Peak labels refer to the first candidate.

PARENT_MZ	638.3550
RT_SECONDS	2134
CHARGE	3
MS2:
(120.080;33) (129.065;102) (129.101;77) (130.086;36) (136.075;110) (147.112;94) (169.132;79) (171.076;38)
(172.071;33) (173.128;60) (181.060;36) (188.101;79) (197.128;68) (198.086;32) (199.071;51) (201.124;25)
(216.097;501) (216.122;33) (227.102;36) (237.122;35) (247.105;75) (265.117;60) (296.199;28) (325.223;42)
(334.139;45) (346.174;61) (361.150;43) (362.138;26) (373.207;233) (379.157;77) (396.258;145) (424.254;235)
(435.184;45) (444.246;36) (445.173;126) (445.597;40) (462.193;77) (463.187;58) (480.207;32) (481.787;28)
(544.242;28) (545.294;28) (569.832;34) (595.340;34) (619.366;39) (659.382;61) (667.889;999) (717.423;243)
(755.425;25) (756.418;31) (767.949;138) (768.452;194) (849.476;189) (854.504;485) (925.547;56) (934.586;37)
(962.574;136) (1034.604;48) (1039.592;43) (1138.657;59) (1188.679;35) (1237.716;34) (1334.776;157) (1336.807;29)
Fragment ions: 129.101 -> y1-H2O; 130.086 -> y1-NH3; 136.075 -> imm(Y); 147.112 -> y1; 169.132 -> internal VP-CO; 173.128 -> internal TV-CO; 188.101 -> a2; 197.128 -> internal VP; 198.086 -> b2-H2O; 199.071 -> b2-NH3; 201.124 -> internal TV; 216.097 -> b2; 227.102 -> internal PE; 237.122 -> internal YT-CO; 247.105 -> internal YT-H2O; 265.117 -> internal YT; 361.150 -> b3-H2O; 362.138 -> b3-NH3; 373.207 -> y3; 379.157 -> b3; 424.254 -> internal PVVQ; 444.246 -> y4; 462.193 -> b4-H2O; 463.187 -> b4-NH3; 480.207 -> b4; 545.294 -> y5; 569.832 -> y10++; 619.366 -> y11++; 659.382 -> y12-NH3++; 667.889 -> y12++; 717.423 -> y13++; 755.425 -> y7; 767.949 -> y14++; 768.452 -> y14++ isotope; 849.476 -> y15++; 1039.592 -> y9; 1138.657 -> y10; 1237.716 -> y11; 1334.776 -> y12
Sequence: TNYTVPVVQRPLTAPEK (99%)
Matched intensity: 72% | Source protein: Hypersensitive to pore-forming toxin protein 40 (hpo-40, Q23647) | Location: 516-532 | Measured neutral mass: 1912.043 Da | Order not shown by the fragments: T1-N2, Q9-R10, P11-L12, P15-E16

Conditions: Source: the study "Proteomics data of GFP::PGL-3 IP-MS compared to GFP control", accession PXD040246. The sample was prepared from Caenorhabditis elegans. Experimental condition: material: embryos; treatment: heat stress (26 °C); extract: GFP-Trap immunoprecipitation. Digest: trypsin. The measurements used Orbitrap Exploris 480 as the mass spectrometer and HCD for fragmentation.